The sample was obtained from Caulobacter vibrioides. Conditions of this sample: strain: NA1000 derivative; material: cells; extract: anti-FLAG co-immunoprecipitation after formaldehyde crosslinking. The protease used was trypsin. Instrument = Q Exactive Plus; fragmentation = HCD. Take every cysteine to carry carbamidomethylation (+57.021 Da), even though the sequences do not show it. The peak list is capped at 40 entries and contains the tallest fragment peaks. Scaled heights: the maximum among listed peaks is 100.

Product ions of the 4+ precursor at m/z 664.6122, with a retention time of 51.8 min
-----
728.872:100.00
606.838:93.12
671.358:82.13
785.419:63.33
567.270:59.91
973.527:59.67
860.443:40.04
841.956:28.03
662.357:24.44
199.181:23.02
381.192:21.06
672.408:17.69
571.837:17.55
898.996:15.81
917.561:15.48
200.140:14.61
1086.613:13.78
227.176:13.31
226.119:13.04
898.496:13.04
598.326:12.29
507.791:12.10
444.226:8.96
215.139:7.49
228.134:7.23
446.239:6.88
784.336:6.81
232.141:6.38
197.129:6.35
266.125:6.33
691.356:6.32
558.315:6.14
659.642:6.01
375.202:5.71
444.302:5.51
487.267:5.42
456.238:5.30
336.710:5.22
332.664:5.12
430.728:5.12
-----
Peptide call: AMVHQPPVLILDEPTAGVDVELRR
Reliability: very high, 99%
Other contenders: none close
Chemical formula: C117H195N33O35S
Calculated mass: 2654.4214 Da
Error: -0.6 ppm
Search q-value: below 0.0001
Protein match: ABC transporter ATP-binding protein (CCNA_00188, A0A0H3C4N4)
Species: Caulobacter vibrioides
Neutral mass: 2654.420 Da
Stretches of unproven order: A1-Q5, A16-D19, V20-E21, L22-R24
Peak annotations: 728.872 = y(13)++, 606.838 = y(11)++, 671.358 = y(12)++, 785.419 = y(14)++, 567.270 = b(5), 973.527 = b(9), 860.443 = b(8), 841.956 = y(15)++, 662.357 = y(12)-H2O++, 199.181 = LI-CO internal, 381.192 = b(7)++, 672.408 = y(5), 898.996 = y(16)++ iso1, 1086.613 = b(10), 227.176 = LI internal, 226.119 = QP internal, 898.496 = y(16)++, 598.326 = y(11)-NH3++, 507.791 = y(9)++, 228.134 = AGV internal, 197.129 = PV internal, 266.125 = HQ internal, 558.315 = y(10)++, 444.302 = y(3), 487.267 = b(9)++, 336.710 = y(5)++, 332.664 = b(6)++, 430.728 = b(8)++